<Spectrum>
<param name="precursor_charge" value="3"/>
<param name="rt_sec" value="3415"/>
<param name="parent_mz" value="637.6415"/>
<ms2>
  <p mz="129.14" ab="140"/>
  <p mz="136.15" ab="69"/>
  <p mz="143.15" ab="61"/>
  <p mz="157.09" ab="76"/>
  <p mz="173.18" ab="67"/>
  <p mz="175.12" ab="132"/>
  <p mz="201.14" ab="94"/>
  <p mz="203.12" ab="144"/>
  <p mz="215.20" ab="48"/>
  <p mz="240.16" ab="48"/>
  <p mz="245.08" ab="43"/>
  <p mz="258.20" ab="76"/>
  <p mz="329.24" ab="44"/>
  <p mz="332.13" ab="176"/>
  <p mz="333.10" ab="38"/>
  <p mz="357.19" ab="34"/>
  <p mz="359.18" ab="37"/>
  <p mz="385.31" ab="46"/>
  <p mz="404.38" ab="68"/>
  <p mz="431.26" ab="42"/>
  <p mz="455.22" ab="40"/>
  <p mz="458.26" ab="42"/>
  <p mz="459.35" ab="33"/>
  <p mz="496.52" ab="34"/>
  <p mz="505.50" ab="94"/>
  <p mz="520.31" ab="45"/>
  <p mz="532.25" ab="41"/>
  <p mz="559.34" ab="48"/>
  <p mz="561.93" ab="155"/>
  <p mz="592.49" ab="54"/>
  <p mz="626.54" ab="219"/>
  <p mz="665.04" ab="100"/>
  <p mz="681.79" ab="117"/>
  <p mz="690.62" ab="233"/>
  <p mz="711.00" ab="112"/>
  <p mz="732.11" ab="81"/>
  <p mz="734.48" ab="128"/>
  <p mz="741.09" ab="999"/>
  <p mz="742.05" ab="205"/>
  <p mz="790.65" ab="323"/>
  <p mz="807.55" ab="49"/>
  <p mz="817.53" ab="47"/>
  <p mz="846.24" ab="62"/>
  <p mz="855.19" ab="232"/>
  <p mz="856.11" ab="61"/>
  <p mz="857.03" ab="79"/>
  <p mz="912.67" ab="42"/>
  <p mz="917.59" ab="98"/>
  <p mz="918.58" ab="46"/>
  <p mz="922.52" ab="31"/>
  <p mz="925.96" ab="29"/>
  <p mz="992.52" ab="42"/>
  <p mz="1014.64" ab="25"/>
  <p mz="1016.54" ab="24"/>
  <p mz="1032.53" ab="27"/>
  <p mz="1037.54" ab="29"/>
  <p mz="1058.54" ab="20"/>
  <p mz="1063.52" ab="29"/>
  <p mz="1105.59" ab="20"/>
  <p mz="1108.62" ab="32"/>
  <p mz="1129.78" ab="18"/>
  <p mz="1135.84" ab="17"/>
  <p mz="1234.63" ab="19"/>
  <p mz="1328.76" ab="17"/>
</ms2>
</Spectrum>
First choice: SDEVTQEISDETRVFR (prob. 0.99)
PTMs: none
Monoisotopic mass: 1909.9017 Da
Bond coverage: 11 of 15
Neutral mass: 1909.903 Da
Residues whose order the peaks leave open: E11-F15
Labelled peaks: y(1) 175.12; y(6) 807.55; y(7) 922.52; y(8) 2+ 505.50; y(9) 2+ 561.93; y(10) 2+ 626.54; y(11) 2+ 690.62; y(12) 2+ 741.09; y(13) 2+ 790.65; y(14) 2+ 855.19; y(15) 2+ 912.67; b(2) 203.12; b(3) 332.13; b(4) 431.26; b(5) 532.25; y(1)-H2O 157.09; y(4)-H2O 559.34; y(8)-NH3 992.52; y(12)-H2O 2+ 732.11; y(11)-H2O 2+ or y(11)-NH3 2+ 681.79

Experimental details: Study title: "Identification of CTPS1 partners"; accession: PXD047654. Biological source: Homo sapiens. Sample conditions: strain: HEK293T; material: cells; extract: GFP-Trap immunoprecipitate, on-bead tryptic digest. enzyme=trypsin. The mass spectrometer used was Orbitrap Fusion, with HCD as the fragmentation method. Fragment masses are of low resolution, good to about 0.5 m/z.